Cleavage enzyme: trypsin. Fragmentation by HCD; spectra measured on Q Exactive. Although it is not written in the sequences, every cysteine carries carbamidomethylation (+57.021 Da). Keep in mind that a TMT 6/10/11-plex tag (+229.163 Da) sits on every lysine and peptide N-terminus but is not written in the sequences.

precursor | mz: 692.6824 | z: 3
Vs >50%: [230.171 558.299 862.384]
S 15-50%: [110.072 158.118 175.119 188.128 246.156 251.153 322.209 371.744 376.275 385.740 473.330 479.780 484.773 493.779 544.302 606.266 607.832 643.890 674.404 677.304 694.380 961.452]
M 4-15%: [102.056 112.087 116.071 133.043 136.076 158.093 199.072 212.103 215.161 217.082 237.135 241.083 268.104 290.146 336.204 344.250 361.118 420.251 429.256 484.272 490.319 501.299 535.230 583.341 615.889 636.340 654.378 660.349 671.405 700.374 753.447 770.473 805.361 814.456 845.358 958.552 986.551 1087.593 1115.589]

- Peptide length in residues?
  Residue count: 17.

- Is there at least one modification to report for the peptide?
  No, nothing to report.

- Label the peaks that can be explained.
  175.119  y1
246.156  y2
535.230  y4
606.266  y5
677.304  y6
805.361  y7
862.384  y8
961.452  y9
501.299  b2
251.153  b2 2+
671.405  b4
336.204  b4 2+
770.473  b5
385.740  b5 2+
429.256  b6 2+
986.551  b7
493.779  b7 2+
1115.589  b8
558.299  b8 2+
607.832  b9 2+
636.340  b10 2+
700.374  b11 2+
158.093  y1-NH3
845.358  y8-NH3
484.272  b2-NH3
583.341  b3-NH3
654.378  b4-NH3
753.447  b5-NH3
420.251  b6-H2O 2+
484.773  b7-H2O 2+
958.552  a7
1087.593  a8
199.072  int. SE-H2O
217.082  int. SE
361.118  int. ACE
102.056  imm. E
112.087  imm. R-NH3
133.043  imm. C(cam)
230.171  cleaved tag

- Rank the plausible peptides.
  - RDVAVSEEVGQAACEAR, probability 0.99

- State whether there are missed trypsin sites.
  The number of missed sites is 1: after R1.

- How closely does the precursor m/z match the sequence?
  A theoretical m/z of 692.6829 puts the error at -0.7 ppm.